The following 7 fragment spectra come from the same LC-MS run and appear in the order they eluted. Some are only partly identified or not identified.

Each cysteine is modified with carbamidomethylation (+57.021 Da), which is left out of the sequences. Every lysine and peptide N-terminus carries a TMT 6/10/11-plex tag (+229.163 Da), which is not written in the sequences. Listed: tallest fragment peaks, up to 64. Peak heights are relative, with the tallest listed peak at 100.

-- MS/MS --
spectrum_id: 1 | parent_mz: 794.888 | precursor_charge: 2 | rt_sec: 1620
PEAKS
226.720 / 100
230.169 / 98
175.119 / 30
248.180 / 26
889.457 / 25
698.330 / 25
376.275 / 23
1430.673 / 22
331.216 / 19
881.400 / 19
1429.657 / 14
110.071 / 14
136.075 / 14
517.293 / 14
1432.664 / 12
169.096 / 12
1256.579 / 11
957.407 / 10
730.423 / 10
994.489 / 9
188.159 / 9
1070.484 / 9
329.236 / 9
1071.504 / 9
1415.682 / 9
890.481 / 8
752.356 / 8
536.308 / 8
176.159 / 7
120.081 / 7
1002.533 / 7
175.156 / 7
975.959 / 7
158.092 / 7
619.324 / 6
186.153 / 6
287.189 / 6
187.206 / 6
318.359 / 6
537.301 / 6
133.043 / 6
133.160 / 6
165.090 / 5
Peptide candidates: {"TWIGSDICSYR isolated at M+2": "90%"}
Calculated mass: 1585.7762 Da | Taxon: Arabidopsis thaliana
Annotated peaks: 133.043 Imm-C(cam); 136.075 Imm-Y; 158.092 y1-NH3; 175.119 y1; 230.169 whole tag; 331.216 b1; 517.293 b2; 698.330 y5; 889.457 b6; 957.407 y8; 1002.533 b7; 1070.484 y9; 1071.504 y9 M+1; 1256.579 y10

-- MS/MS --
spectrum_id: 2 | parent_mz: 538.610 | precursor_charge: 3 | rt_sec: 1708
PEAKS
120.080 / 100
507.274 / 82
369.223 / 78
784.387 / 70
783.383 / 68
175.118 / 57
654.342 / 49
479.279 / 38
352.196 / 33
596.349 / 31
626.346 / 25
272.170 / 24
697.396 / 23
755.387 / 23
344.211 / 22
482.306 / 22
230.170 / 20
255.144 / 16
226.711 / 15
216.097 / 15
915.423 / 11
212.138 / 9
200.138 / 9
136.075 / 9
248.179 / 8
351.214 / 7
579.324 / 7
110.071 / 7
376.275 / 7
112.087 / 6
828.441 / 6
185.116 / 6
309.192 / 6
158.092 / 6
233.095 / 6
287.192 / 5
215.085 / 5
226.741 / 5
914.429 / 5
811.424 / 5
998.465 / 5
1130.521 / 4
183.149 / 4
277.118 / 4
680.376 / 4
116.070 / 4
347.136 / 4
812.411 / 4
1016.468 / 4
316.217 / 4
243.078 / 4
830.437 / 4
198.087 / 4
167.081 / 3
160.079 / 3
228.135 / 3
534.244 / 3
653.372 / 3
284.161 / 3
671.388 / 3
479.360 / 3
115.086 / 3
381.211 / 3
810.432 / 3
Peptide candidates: {"GGYFEMTNLPPR isolated at M+3": "50%", "GGYFEMTNIPPR isolated at M+3": "50%"}
I/L variants: identical fragment masses.
Annotated peaks for the leading candidate: 112.087 Imm-R-NH3; 120.080 Imm-F; 136.075 Imm-Y; 158.092 y1-NH3; 175.118 y1; 185.116 y3++; 198.087 internal TN-H2O; 200.138 internal NL-CO; 215.085 internal MT-H2O; 216.097 internal TN; 228.135 internal NL; 230.170 whole tag; 233.095 internal MT; 255.144 y2-NH3; 272.170 y2; 277.118 internal FE; 287.192 b1; 316.217 a2; 344.211 b2; 347.136 internal MTN; 351.214 y3-H2O; 352.196 y3-NH3; 369.223 y3; 479.279 a3; 482.306 y4; 507.274 b3; 579.324 y5-NH3; 596.349 y5; 626.346 a4; 654.342 b4; 680.376 y6-NH3; 697.396 y6; 755.387 a5; 783.383 b5; 784.387 b5 M+1; 810.432 y7-H2O; 811.424 y7-H2O M+1; 828.441 y7; 914.429 b6; 915.423 b6 M+1

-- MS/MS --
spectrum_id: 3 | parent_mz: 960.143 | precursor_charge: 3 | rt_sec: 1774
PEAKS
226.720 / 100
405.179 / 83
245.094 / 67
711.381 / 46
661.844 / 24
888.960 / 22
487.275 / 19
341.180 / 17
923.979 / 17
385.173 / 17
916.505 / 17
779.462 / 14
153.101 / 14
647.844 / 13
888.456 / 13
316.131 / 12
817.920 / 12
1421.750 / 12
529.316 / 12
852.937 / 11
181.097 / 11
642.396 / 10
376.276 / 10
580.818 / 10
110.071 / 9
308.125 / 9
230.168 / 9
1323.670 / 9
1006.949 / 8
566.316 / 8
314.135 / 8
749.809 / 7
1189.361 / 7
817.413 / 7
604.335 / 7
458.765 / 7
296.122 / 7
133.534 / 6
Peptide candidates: {"AVEIHHGWYVPDAAAAAPSEAVPM(ox)AA isolated at M+2": "99%"}
Calculated mass: 2875.4166 Da
Annotated peaks: 110.071 Imm-H; 230.168 whole tag; 245.094 internal PM(ox); 296.122 internal PSE-H2O; 308.125 y3; 314.135 internal PSE; 316.131 internal PM(ox)A; 341.180 y4-CH4SO; 385.173 internal APSE; 405.179 y4; 458.765 b6++; 487.275 b7++; 529.316 b3; 642.396 b4; 661.844 b9++; 711.381 b10++; 779.462 b5; 817.413 b12++; 817.920 b12++ M+1; 852.937 b13++; 888.456 b14++; 888.960 b14++ M+1; 916.505 b6; 923.979 b15++; 1421.750 b10

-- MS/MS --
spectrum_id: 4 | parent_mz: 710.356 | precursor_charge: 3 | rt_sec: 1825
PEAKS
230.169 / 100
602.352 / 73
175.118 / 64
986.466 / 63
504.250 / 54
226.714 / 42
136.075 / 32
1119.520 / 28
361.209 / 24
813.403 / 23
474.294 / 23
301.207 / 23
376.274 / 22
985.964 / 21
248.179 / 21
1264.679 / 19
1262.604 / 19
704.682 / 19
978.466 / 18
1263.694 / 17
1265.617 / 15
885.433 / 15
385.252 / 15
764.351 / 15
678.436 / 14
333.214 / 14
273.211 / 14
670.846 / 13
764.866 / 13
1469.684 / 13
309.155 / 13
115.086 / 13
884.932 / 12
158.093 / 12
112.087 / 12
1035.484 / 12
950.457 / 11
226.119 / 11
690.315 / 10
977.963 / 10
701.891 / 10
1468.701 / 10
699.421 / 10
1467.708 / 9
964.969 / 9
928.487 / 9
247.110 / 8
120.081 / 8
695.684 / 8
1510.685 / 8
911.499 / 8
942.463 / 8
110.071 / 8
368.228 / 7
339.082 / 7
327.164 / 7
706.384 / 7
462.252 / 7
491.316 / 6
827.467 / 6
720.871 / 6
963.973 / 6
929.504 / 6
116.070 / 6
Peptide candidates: no confident match

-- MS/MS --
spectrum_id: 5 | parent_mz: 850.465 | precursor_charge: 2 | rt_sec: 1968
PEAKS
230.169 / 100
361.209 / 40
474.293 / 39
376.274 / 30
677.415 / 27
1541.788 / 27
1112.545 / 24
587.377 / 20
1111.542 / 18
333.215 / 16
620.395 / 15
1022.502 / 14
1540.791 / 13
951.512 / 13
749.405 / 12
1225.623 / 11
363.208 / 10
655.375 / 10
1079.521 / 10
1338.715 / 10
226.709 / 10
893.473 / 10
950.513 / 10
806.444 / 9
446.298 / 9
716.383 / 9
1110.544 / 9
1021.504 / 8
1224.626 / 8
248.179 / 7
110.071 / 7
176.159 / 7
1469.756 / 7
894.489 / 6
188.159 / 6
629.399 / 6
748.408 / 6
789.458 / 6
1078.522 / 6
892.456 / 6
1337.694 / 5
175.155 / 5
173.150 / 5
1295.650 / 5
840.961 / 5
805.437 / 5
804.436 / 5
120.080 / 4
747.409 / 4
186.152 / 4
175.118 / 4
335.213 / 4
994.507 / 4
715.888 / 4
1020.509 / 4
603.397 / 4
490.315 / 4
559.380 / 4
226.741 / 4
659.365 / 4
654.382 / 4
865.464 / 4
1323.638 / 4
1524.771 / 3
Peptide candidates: {"MLICGSEGPFK isolated at M+3": "99%"}
Calculated mass: 1695.9094 Da
Annotated peaks: 120.080 Imm-F; 230.169 whole tag; 333.215 a1; 361.209 b1; 376.274 y1; 446.298 a2; 474.293 b2; 559.380 a3; 587.377 b3; 620.395 y3; 677.415 y4; 747.409 b4; 748.408 b4 M+1; 749.405 b4 M+2; 804.436 b5; 805.437 b5 M+1; 806.444 b5 M+2; 950.513 y7; 951.512 y7 M+1; 1020.509 b7; 1021.504 b7 M+1; 1022.502 b7 M+2; 1110.544 y8; 1111.542 y8 M+1; 1112.545 y8 M+2

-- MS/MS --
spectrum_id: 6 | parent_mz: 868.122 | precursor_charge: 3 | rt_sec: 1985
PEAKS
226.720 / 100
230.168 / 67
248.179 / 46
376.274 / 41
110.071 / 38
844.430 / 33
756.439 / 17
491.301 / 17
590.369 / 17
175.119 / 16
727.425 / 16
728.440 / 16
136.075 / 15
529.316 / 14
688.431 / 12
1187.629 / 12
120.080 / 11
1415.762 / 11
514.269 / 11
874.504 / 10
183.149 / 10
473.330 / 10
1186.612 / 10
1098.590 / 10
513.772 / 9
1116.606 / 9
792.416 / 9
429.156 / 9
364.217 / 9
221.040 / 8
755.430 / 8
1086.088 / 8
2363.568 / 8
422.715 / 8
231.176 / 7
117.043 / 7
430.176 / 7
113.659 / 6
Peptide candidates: {"DALSGGNLSAAPSEDLFHVDK isolated at M+1": "90%"}
Calculated mass: 2600.3488 Da
Annotated peaks: 110.071 Imm-H; 120.080 Imm-F; 230.168 whole tag; 364.217 y4++; 376.274 y1; 429.156 internal PSED; 491.301 y2; 529.316 b3; 590.369 y3; 727.425 y4; 728.440 y4 M+1; 844.430 b7; 874.504 y5; 1186.612 b11; 1187.629 b11 M+1

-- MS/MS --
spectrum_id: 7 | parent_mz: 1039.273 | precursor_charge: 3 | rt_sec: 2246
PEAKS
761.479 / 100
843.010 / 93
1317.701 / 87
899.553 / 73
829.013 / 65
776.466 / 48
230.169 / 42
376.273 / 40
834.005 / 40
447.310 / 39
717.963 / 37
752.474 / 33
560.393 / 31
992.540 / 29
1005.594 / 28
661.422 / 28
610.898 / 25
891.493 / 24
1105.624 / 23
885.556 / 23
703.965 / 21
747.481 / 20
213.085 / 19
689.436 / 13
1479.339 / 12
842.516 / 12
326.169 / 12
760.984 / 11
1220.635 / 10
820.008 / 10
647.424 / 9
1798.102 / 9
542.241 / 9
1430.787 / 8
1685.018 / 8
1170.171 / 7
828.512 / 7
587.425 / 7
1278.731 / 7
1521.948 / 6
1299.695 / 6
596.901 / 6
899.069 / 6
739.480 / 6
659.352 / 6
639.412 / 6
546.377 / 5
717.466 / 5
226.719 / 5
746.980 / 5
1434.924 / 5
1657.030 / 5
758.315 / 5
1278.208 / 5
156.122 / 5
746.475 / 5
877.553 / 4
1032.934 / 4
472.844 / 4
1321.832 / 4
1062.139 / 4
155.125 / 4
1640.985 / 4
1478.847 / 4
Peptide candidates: {"KKFETLSYLPDLTDSELAK isolated at M+1": "99%"}
Calculated mass: 3113.8035 Da
Annotated peaks: 213.085 internal PD; 230.169 whole tag; 326.169 internal LPD; 376.273 y1; 447.310 y2; 472.844 b2++; 542.241 internal PDLTD; 546.377 b3++; 560.393 y3; 587.425 b1; 610.898 b4++; 659.352 y10++; 661.422 b5++; 689.436 y4; 717.963 b6++; 752.474 b7-H2O++; 761.479 b7++; 776.466 y5; 834.005 b8-H2O++; 843.010 b8++; 891.493 y6; 899.553 b9++; 992.540 y7; 1005.594 b11++; 1032.934 precursor-H2O+++; 1062.139 b12++; 1105.624 y8; 1170.171 b14++; 1278.208 b16++; 1278.731 b16++ M+1; 1299.695 y10-H2O; 1317.701 y10; 1321.832 b5; 1430.787 y11; 1434.924 b6; 1521.948 b7; 1657.030 a8; 1685.018 b8; 1798.102 b9

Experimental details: Taxon: Arabidopsis thaliana. Experimental condition: material: whole seedlings. For digestion, trypsin was used. Instrument: Q Exactive; fragmentation: HCD.